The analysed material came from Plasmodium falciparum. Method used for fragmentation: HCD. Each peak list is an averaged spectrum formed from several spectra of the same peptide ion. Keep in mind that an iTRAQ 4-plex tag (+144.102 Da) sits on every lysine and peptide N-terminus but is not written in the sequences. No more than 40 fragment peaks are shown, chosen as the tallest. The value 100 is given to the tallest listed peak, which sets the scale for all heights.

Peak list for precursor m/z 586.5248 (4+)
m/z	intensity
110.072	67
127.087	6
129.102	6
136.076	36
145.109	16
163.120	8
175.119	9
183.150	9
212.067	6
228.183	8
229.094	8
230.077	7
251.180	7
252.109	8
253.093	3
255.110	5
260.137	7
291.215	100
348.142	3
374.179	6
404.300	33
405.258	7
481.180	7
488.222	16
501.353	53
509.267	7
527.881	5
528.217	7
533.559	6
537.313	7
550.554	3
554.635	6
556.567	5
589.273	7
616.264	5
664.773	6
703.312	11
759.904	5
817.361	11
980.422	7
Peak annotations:
110.072,imm H
136.076,imm Y
145.109,whole tag
229.094,int(NN)
230.077,int(DN)
251.180,y3++
252.109,int(HN)
253.093,int(HD)
260.137,b1+
291.215,y1+
374.179,b2+
404.300,y2+
481.180,int(NNHD)
488.222,b3+
501.353,y3+
589.273,b4+
616.264,b9++
664.773,b10-NH3++
703.312,b5+
817.361,b6+
980.422,b7+
Assignment: DNNTNNYHNNHDNMPIK [99%]
Modifications: only the fixed ones; Calculated mass: 2342.0702 Da; Backbone bonds with an ion: 11 of 16; Stretches of unproven order: H8-N9, N10-M14